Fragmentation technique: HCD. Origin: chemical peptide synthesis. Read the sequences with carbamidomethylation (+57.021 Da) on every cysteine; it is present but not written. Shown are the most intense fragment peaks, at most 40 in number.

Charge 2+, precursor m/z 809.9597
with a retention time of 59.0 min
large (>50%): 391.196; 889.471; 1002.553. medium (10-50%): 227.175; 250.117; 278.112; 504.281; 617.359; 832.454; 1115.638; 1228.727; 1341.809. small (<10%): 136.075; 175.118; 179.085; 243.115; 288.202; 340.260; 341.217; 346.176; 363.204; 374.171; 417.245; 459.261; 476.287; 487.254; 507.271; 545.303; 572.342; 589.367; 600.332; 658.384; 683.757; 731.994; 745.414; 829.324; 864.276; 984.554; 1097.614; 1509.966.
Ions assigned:
175.118 → y1
288.202 → y2
417.245 → y3
545.303 → y4
658.384 → y5
745.414 → y6
832.454 → y7
889.471 → y8
1002.553 → y9
1115.638 → y10
1228.727 → y11
1341.809 → y12
278.112 → b2
391.196 → b3
504.281 → b4
617.359 → b5
984.554 → y9-H2O
374.171 → b3-NH3
487.254 → b4-NH3
600.332 → b5-NH3
250.117 → a2
363.204 → a3
476.287 → a4
589.367 → a5
227.175 → int(IL)
340.260 → int(ILL)
136.075 → immonium Y
Leading candidate: NYILLLGSSLQELR
Probability correct: 0.99
Modifications: none
Calculated monoisotopic mass: 1617.9090 Da
Mass error: -2.6 ppm
Matched intensity: 90%
Neutral mass: 1617.905 Da